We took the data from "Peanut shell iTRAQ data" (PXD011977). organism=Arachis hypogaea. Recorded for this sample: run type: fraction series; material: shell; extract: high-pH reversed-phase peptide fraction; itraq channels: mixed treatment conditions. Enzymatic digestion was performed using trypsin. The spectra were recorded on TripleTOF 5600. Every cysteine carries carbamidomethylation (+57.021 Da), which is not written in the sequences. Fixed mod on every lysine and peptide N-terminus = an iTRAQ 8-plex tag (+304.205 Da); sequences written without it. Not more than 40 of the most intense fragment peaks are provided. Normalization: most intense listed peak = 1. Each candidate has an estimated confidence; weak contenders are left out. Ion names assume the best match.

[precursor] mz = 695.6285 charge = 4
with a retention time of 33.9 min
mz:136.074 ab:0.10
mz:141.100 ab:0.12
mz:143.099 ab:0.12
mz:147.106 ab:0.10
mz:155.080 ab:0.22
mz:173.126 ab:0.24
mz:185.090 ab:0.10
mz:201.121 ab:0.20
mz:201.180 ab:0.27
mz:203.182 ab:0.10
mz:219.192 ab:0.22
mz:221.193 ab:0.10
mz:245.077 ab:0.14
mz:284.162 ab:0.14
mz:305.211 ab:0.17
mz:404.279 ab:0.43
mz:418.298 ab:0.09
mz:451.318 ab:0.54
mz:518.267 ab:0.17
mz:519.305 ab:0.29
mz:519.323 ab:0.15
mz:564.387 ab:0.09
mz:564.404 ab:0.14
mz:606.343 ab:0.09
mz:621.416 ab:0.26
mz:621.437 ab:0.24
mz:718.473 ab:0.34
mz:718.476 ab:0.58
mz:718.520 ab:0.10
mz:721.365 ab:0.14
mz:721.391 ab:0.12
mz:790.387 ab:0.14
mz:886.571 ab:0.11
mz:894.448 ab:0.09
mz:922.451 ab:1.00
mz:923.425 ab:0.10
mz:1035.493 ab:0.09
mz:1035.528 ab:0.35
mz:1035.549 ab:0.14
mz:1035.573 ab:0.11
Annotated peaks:
155.08	PG internal
245.08	DE internal
305.21	intact tag
404.28	b1
451.32	y1
519.31	b2
564.40	y2
606.34	b3
621.42	y3
718.48	y4
721.37	b4
790.39	b5-H2O
886.57	y6
894.45	a6
922.45	b6
1035.53	b7
Proposed peptide: VDSN[Deamidated]SNLLTTVTVDEPAPGLK
Estimated confidence: 95%
Elemental formula: C107[13C]14H203N29[15N]2O42
Monoisotopic mass: 2778.5112 Da
Cleavages seen: 11 of 20
Source protein: Mitochondrial outer membrane protein porin (Ahy_A03g010952, A0A445DP69)
Location: 130-150
Order not shown by the fragments: S5-N6, L8-E15, P16-A17